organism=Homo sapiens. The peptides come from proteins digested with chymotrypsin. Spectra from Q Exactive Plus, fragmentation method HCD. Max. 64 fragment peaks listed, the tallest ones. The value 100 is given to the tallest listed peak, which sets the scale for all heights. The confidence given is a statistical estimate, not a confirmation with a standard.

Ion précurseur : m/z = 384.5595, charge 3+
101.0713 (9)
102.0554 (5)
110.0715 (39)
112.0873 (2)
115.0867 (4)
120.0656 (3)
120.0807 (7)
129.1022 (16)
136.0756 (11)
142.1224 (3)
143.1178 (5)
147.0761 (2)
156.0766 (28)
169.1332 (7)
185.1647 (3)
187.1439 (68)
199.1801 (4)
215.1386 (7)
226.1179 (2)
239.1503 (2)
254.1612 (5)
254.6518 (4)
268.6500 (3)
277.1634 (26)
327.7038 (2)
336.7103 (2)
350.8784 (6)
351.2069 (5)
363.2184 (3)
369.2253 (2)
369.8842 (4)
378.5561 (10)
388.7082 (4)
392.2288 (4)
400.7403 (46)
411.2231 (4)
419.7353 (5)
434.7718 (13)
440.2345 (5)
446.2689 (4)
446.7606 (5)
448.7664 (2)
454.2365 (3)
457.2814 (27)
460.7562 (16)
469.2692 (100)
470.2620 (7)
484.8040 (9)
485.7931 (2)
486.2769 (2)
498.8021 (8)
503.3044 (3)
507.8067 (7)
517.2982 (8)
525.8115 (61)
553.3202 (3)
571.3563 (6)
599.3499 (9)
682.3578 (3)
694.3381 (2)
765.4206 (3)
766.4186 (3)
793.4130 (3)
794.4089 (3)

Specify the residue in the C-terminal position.
Histidine (H).

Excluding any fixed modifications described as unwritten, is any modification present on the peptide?
Nope.

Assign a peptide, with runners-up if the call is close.
TLVREIRQH
Estimated probability: 99%

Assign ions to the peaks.
469.2692 y7++, 187.1439 a2, 525.8115 y8++, 110.0715 imm H, 156.0766 y1, 277.1634 y4++, 460.7562 y7-NH3++, 434.7718 b7++, 378.5561 precursor-H2O+++, 101.0713 imm Q, 599.3499 b5, 498.8021 b8++, 517.2982 y8-NH3++, 215.1386 b2, 571.3563 a5, 350.8784 y8+++, 419.7353 y6++, 102.0554 imm E, 440.2345 y3, 411.2231 y6-NH3++, 268.6500 y4-NH3++, 682.3578 y5, 553.3202 y4, 112.0873 imm R-NH3